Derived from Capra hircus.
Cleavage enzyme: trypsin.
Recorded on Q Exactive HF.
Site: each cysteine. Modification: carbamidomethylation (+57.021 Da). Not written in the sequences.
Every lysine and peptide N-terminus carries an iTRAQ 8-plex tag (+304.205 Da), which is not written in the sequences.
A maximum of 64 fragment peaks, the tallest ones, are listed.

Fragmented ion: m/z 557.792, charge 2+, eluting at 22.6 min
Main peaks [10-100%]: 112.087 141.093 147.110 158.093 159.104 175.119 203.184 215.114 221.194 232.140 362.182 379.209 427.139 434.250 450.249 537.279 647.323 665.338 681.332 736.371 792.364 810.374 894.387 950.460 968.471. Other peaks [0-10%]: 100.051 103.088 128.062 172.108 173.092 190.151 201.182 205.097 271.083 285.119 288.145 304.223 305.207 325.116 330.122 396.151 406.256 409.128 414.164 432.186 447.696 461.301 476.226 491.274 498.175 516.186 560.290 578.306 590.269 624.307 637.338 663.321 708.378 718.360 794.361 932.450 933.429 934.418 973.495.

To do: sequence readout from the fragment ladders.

Taking the precursor at m/z 557.792 with its charge of 2+, we get a neutral mass of 1113.569 Da.

In the y series, reading runs from the C-terminus and begins at water plus a proton (19.018):
y1 175.119: +156.101 = R
y2 232.140: +57.021 = G
y3 379.209: +147.069 = F
y4 450.249: +71.040 = A
y5 537.279: +87.030 = S
y6 624.307: +87.028 = S
y7 681.332: +57.025 = G
Delta mass, final y ion to intact peptide (MH+): 433.24 = E with the terminal +304.21

b series, read from the N-terminus, starting from a proton (1.007):
b1 434.250: +433.243 = E with the terminal +304.21
b2 491.274: +57.024 = G
b3 578.306: +87.032 = S
b4 665.338: +87.032 = S
b5 736.371: +71.033 = A
Taking water and the last b ion from MH+ leaves 360.20 = an unresolved gap

The peptide in the match is EGSSAFGR, at 1113.572 Da by calculation.

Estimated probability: 0.99
Marked peaks:
112.087  Imm-R-NH3
158.093  y1-NH3
175.119  y1
215.114  y2-NH3
232.140  y2
362.182  y3-NH3
379.209  y3
406.256  a1
434.250  b1
450.249  y4
491.274  b2
537.279  y5
560.290  b3-H2O
578.306  b3
624.307  y6
647.323  b4-H2O
663.321  y7-H2O
665.338  b4
681.332  y7
708.378  a5
718.360  b5-H2O
736.371  b5